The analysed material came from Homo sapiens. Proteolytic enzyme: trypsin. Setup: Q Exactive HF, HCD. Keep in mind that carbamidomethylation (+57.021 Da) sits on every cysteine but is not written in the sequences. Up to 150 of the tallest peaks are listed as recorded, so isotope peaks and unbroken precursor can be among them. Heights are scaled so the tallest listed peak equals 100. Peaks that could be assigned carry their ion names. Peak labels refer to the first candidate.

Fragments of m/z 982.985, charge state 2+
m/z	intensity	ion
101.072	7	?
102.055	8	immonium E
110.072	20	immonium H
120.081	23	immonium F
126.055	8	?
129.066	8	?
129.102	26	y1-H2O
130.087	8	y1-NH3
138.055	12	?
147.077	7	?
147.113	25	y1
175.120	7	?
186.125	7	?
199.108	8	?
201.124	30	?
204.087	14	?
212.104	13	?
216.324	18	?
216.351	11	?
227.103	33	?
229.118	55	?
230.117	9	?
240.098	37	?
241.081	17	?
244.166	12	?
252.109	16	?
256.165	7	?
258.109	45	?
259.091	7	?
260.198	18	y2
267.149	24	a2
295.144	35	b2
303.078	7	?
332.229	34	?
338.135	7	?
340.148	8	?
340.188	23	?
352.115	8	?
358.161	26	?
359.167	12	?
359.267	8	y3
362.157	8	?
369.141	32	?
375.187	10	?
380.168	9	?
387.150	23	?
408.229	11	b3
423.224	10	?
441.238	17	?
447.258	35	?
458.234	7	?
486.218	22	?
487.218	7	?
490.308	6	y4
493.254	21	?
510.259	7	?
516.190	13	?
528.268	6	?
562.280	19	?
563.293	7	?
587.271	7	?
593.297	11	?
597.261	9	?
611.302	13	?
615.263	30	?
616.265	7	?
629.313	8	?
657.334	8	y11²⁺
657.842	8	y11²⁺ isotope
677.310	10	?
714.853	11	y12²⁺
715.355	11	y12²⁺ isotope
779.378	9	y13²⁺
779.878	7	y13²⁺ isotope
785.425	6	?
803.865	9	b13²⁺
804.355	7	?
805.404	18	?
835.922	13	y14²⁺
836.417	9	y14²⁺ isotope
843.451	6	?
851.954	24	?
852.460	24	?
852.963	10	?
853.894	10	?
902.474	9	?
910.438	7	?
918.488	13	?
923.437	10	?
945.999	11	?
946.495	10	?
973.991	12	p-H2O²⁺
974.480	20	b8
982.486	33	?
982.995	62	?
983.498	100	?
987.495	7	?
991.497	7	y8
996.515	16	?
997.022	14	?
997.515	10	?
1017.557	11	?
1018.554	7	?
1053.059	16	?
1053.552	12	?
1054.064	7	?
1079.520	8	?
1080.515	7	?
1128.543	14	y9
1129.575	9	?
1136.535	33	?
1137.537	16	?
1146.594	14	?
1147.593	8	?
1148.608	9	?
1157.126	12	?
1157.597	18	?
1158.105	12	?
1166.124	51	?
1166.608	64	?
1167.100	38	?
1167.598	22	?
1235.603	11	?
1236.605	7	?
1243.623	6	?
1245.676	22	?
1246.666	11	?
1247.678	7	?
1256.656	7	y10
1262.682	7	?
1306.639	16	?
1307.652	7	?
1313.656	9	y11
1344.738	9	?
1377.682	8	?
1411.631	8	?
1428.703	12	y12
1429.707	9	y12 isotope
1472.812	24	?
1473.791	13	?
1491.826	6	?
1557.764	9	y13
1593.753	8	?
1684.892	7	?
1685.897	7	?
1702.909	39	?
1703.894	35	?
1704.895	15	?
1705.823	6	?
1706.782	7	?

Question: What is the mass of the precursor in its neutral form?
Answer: Take the m/z, subtract 1.00728, multiply what remains by 2, and you get 1963.955 Da.

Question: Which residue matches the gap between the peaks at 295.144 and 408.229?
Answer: The peaks are 113.085 apart, matching leucine or isoleucine (L/I) with residue mass 113.084.

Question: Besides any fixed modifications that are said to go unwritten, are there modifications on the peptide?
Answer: The answer is yes: deamidation on N5.

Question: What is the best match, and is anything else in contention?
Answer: FFLEN[+0.9840]GKHDEAWMVLK (secure, 99%)